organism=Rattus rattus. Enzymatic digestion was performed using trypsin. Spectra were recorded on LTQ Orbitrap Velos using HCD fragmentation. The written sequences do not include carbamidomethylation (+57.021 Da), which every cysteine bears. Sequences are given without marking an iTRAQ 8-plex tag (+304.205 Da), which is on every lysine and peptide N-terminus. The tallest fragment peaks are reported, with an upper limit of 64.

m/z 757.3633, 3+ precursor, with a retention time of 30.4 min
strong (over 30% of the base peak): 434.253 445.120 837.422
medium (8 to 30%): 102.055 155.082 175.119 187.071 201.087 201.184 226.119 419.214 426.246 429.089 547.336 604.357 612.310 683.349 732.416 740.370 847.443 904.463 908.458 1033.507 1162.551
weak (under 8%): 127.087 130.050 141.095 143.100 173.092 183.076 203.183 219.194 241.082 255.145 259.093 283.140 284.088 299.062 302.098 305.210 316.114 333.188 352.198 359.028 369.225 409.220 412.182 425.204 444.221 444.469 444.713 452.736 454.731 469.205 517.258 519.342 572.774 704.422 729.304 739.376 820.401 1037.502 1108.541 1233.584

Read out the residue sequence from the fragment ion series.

A precursor at m/z 757.3633 with charge 3+ means a neutral mass of 2269.068 Da.

y series from the C-terminal end, starting value H2O + H+ (19.018):
y1 175.119: +156.101 = R
y3 369.225: +194.106 = a mass that would fit P + P
y4 426.246: +57.021 = G
y? 612.310: +186.064 = tentatively W, or A + D, or E + G, order unknown
y? 683.349: +71.039 = A
y? 740.370: +57.021 = G
y? 837.422: +97.052 = P
y? 908.458: +71.036 = A
y? 1037.502: +129.044 = E
y? 1108.541: +71.039 = A
Difference between MH+ and the last y ion: 1161.53 = residues not identified by this step

Here is the b series, read from the N-terminus and starting from a proton (1.007):
b1 434.253: +433.246 = E with the terminal +304.21
b2 547.336: +113.083 = L/I
b3 604.357: +57.021 = G
b4 732.416: +128.059 = Q
b5 847.443: +115.027 = D
b6 904.463: +57.020 = G
b7 1033.507: +129.044 = E
b8 1162.551: +129.044 = E
b9 1233.584: +71.033 = A

Together the steps give ELGQDGEEAEAPGA(186.064 Da)G(194.106 Da)R, with each open stretch written as its mass. Each L may be isoleucine.

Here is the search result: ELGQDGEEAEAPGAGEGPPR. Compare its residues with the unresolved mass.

Gap 186.064 -> GE (186.064)
Gap 194.106 -> PP (194.106)
Peptide mass: 2269.077 Da (calculated).

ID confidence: almost certain, 99%
Peak annotations: 102.055 immonium E, 127.087 PG-CO internal, 155.082 PG internal, 173.092 EA-CO internal, 175.119 y1, 183.076 EA-H2O internal, 187.071 GE internal, 201.087 EA internal, 226.119 APG internal, 241.082 EE-H2O internal, 255.145 y2-NH3, 259.093 EE internal, 283.140 PGAG internal, 284.088 DGE-H2O internal, 302.098 DGE internal, 305.210 intact tag, 316.114 GEE internal, 352.198 y3-NH3, 369.225 y3, 409.220 y4-NH3, 412.182 PGAGE internal, 419.214 y9^2, 426.246 y4, 434.253 b1, 454.731 y10^2, 469.205 PGAGEG internal, 519.342 a2, 547.336 b2, 604.357 b3, 612.310 y6, 683.349 y7, 704.422 a4, 732.416 b4, 740.370 y8, 820.401 y9-NH3, 837.422 y9, 847.443 b5, 904.463 b6, 908.458 y10, 1033.507 b7, 1037.502 y11, 1108.541 y12, 1162.551 b8, 1233.584 b9